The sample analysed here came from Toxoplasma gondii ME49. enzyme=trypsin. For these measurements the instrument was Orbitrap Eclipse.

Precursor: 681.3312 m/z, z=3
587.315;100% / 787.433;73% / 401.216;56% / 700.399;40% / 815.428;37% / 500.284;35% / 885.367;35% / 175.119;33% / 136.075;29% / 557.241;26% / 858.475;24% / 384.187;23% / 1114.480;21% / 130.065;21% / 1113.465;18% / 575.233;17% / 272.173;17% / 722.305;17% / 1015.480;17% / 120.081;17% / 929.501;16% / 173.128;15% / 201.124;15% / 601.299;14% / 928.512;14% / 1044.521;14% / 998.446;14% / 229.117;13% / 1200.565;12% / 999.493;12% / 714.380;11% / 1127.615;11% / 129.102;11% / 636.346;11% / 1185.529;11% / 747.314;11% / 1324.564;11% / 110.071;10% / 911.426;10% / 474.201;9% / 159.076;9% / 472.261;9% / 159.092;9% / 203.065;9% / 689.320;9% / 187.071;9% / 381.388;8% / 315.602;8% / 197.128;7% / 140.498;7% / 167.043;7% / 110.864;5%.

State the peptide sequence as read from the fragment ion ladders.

For precursor m/z 681.3312 and charge 3+: neutral mass 2040.972 Da.

y ladder, starting at 19.018 for water plus a proton, read from the C-terminus:
y1 175.119: +156.101 = R
y3 401.216: +226.097 = possibly E + P (order not shown)
y4 500.284: +99.068 = V
y5 587.315: +87.031 = S
y6 700.399: +113.084 = L/I
y7 787.433: +87.034 = S
y8 858.475: +71.042 = A
y9 929.501: +71.026 = A
y10 1044.521: +115.020 = D
Subtracting the last y ion from MH+: 997.46 = an unread stretch

b fragments, read from the N-terminus, starting with one proton (1.007):
b2 203.065: +202.058 = possibly A + M, or D + S (order not shown)
b? 575.233: +372.168 = possibly W + W
b? 722.305: +147.072 = F
b? 885.367: +163.062 = Y
b? 998.446: +113.079 = L/I
b? 1113.465: +115.019 = D

From these steps alone: <202.058><372.168>FYLDAASLSV<226.097>R. Each L may be isoleucine.

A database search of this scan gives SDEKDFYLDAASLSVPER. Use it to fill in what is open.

202.058 = SD (calculated 202.059)
372.168 = EKD (calculated 372.164)
226.097 = PE (calculated 226.095)
Peptide mass: 2040.964 Da (calculated).

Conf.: 99%
Peak assignments:
120.08	imm F
136.08	imm Y
159.08	AS internal
173.13	SL-28 internal
175.12	y1
187.07	DA internal
197.13	VP internal
201.12	SL internal
203.07	b2
229.12	LD internal
384.19	y3-17
401.22	y3
500.28	y4
557.24	b9^2
575.23	b5
587.32	y5
700.40	y6
722.31	b6
787.43	y7
858.48	y8
885.37	b7
929.50	y9
998.45	b8
1044.52	y10
1113.47	b9
1324.56	b12-18